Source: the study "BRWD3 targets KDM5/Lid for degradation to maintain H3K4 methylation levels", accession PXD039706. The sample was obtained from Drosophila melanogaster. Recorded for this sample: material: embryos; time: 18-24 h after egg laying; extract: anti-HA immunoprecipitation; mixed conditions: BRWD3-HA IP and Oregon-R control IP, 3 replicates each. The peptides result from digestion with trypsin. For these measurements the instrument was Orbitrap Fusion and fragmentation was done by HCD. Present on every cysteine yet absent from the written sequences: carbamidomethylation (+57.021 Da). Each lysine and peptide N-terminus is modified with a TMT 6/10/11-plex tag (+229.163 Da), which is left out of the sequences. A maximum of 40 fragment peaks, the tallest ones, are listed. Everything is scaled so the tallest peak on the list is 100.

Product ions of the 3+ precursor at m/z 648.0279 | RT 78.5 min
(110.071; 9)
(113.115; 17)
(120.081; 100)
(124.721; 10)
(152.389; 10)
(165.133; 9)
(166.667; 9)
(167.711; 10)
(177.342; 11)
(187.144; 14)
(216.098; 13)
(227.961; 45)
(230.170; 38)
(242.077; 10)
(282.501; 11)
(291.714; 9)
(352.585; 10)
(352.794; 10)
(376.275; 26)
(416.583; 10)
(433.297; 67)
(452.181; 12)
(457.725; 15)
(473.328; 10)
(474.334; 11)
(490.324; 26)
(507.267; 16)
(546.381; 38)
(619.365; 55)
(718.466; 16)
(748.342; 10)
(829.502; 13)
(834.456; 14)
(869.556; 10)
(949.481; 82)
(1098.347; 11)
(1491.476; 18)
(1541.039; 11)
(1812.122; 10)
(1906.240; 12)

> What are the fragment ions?
376.28 [y1]; 433.30 [y2]; 546.38 [y3]; 718.47 [y5]; 490.32 [b2]; 619.37 [b3]; 834.46 [b5]; 949.48 [b6]; 829.50 [y6-NH3]; 216.10 [SQ internal]; 120.08 [F immonium]; 230.17 [tag ion]

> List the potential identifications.
FLESQDFQATIGK [0.99]

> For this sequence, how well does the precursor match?
The calculated value is m/z 648.0277, and the resulting error is +0.3 ppm.

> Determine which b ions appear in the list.
b2, b3, b5 and b6.

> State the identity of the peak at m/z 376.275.
Ion: y1. m/z: 376.275. Corresponds to the last residue (K), charge 1+.

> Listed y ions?
y1, y2, y3 and y5.